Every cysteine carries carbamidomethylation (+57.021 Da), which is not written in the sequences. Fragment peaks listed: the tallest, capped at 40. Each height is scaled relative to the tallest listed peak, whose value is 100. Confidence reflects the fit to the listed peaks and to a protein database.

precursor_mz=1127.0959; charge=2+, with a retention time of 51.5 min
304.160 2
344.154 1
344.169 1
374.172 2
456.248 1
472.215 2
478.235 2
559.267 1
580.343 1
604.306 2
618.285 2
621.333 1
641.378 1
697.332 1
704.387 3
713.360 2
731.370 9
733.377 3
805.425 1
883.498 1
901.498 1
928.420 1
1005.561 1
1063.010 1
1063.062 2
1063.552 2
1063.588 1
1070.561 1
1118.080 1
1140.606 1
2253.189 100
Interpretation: GAPTYQLPAGIADPATLVNVER (0.90)
Modified residues: none | Molecular formula: C100H161N27O32 | Theoretical neutral mass: 2252.1801 Da | Matched intensity: 80% | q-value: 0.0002 | Protein's organism: Caulobacter vibrioides | Precursor neutral mass: 2252.177 Da
Annotation:
- y2, 304.16
- b5-H2O, 472.22
- b6, 618.29
- b7-H2O, 713.36
- b7, 731.37
- y8-H2O, 883.50
- y8, 901.50
- y20(2+), 1063.06
- p-H2O(2+), 1118.08
- b12, 1140.61
- p, 2253.19

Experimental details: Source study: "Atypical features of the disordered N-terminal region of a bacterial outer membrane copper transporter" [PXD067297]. The material is from Caulobacter vibrioides NA1000. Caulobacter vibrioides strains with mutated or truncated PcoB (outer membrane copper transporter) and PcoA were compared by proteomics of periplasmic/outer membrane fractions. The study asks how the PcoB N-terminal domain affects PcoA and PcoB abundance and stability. The sample: strain: NA1000; medium: PYE. Proteolysis: trypsin. Instrument for these spectra: timsTOF Pro.